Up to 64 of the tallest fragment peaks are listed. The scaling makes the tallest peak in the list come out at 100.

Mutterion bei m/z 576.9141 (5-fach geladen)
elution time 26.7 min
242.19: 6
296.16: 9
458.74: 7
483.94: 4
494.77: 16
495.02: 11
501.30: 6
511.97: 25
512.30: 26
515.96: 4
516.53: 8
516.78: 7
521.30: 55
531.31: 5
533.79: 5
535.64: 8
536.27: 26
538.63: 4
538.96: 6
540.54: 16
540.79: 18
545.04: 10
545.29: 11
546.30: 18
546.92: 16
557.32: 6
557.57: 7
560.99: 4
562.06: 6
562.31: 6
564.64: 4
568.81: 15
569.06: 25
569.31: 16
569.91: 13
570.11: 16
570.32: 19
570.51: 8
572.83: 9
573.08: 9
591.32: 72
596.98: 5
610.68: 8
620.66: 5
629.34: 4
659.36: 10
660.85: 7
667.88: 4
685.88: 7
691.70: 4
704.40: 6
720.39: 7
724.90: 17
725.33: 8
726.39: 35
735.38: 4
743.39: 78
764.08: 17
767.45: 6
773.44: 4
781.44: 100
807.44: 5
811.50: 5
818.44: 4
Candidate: KAKGKITPEINAHLAQQM(ox)SNLPVM(ox)TK
Conf.: 60%
Not ruled out: none of these (confidence 40%)
Neutral mass: 2879.534 Da
What each peak is: {"y5": 591.32, "b20+++": 726.39, "b21+++": 764.08, "b18+++": 659.36, "y5++": 296.16, "y6": 704.40, "b14+++": 501.30, "y7": 818.44}

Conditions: The sample is from Chlamydomonas reinhardtii. Experimental condition: run type: fraction series; strain: UTEX 90; material: whole-cell native extract; treatment: DSSO crosslinking (0.5 mM, 1 hour); extract: size exclusion chromatography fraction of native extract; fraction: SEC fraction 6. Proteolysis: chymotrypsin. Which instrument and fragmentation? Orbitrap Fusion Lumos and CID.